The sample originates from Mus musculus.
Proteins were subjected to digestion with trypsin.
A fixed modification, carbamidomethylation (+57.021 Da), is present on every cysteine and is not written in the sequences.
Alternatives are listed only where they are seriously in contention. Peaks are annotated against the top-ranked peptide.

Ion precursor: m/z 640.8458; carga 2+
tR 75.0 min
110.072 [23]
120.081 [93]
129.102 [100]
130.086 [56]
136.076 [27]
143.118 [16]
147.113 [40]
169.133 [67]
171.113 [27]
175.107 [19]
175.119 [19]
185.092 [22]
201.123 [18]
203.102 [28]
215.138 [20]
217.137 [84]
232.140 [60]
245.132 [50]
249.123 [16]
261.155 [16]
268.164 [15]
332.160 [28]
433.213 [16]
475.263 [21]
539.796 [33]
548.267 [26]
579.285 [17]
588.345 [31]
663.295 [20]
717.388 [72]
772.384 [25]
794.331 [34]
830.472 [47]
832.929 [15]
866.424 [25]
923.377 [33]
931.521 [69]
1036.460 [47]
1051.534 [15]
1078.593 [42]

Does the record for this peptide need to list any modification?
No, none to report.

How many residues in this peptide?
11 residues.

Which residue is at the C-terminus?
R = arginine.

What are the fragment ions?
* 175.119 = y1 +R
* 232.140 = y2 +G
* 475.263 = y4 +KD
* 588.345 = y5 +I
* 717.388 = y6 +E
* 830.472 = y7 +I
* 931.521 = y8 +T
* 1078.593 = y9 +F
* 539.796 = y9 2+
* 203.102 = b2 +TT
* 185.092 = b2-H2O
* 332.160 = b3-H2O
* 433.213 = b4-H2O
* 175.107 = a2
* 215.138 = internal-TI
* 249.123 = internal-TF
* 120.081 = imm. F

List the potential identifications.
TTFTIEIKDGR (confidence 0.99)

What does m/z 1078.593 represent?
m/z 1078.593 is labelled y9, which refers to the last 9 residues (FTIEIKDGR), charge 1+.

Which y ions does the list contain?
y1, y2, y4, y5, y6, y7, y8 and y9.

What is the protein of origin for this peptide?
Smoothelin (Smtn, Q921U8), residues 457 to 467.